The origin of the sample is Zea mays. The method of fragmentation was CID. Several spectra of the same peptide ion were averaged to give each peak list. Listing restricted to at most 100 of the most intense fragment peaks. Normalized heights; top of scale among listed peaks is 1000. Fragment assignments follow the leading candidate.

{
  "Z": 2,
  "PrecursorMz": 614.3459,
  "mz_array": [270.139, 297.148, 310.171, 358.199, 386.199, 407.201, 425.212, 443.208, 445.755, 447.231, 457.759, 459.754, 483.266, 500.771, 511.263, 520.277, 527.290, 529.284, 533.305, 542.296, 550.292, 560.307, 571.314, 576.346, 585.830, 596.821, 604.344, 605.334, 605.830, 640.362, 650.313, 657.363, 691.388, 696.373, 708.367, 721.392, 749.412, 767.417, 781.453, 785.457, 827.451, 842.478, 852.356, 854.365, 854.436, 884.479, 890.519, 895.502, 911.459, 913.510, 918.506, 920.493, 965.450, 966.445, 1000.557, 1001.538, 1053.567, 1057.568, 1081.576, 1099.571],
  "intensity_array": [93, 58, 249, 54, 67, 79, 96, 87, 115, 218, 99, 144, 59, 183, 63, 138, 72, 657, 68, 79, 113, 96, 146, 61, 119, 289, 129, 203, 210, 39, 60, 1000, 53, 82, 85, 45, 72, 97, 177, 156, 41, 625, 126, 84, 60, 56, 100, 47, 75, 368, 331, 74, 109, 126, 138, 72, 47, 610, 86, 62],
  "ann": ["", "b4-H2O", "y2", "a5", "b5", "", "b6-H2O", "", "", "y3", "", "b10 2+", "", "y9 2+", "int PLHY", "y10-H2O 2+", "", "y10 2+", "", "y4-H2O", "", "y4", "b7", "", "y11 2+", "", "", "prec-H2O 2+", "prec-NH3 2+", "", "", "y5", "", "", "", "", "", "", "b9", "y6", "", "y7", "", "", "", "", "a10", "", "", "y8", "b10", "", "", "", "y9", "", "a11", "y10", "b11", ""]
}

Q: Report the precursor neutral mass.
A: Taking the proton mass 1.00728 off the m/z and then multiplying by 2 gives 1226.677 Da.

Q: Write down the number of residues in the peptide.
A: Residues: 12.

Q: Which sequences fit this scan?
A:
1. GLGSAGKPLHYK, high

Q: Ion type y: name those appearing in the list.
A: y2, y3, y4, y5, y6, y7, y8, y9, y10 and y11.

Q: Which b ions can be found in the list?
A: b5, b7, b9, b10 and b11.

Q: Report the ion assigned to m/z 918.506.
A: Peak at m/z 918.506, assigned b10: the first 10 residues (GLGSAGKPLH), charge 1+.